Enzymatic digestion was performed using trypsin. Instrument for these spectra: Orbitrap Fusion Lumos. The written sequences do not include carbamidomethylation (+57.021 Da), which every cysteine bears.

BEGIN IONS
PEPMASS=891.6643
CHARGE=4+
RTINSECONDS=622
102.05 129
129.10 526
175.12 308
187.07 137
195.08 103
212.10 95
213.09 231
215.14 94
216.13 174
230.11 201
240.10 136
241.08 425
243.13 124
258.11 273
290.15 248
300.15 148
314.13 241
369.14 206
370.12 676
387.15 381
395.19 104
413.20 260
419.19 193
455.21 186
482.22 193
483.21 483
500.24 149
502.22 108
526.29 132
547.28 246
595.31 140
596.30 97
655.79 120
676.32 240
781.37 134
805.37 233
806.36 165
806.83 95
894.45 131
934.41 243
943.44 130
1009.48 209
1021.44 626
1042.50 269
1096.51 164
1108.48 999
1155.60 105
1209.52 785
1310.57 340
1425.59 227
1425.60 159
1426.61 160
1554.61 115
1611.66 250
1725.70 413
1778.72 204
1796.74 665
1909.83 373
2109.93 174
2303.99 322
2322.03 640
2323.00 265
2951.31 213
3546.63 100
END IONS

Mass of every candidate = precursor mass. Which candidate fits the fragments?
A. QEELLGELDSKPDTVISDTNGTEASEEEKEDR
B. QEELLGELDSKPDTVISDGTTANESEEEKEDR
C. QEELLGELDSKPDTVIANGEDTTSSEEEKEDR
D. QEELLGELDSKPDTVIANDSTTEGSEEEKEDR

Answer: C
Per candidate, the matched b and y ions number 16 for A, 16 for B, 23 for C and 18 for D.

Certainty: firm, 99%
Annotated peaks: y1 +R at 175.12; y2 +D at 290.15; y3 +E at 419.19; y4 +K at 547.28; y5 +E at 676.32; y6 +E at 805.37; y7 +E at 934.41; y8 +S at 1021.44; y9 +S at 1108.48; y10 +T at 1209.52; y11 +T at 1310.57; y11++ at 655.79; y12 +D at 1425.60; y14 +GE at 1611.66; y15 +N at 1725.70; y16 +A at 1796.74; y17 +I at 1909.83; y19 +TV at 2109.93; y21 +PD at 2322.03; y27 at 2951.31; b2 +QE at 258.11; b3 +E at 387.15; b4 +L at 500.24; y8-H2O++ at 502.22; y16-H2O at 1778.72; y21-H2O at 2303.99; b2-H2O at 240.10; b2-NH3 at 241.08; b3-H2O at 369.14; b3-NH3 at 370.12; b4-H2O at 482.22; b4-NH3 at 483.21; b5-H2O at 595.31; b5-NH3 at 596.30; b7-H2O at 781.37; b8-H2O at 894.45; b9-H2O at 1009.48; b10-H2O at 1096.51; a2 at 230.11; int GE at 187.07; int PD at 213.09; int EL-CO at 215.14; int SK at 216.13; int EL at 243.13; int LGE at 300.15; int PDT at 314.13; int PDTVI at 526.29; Imm-E at 102.05; y12 13C at 1426.61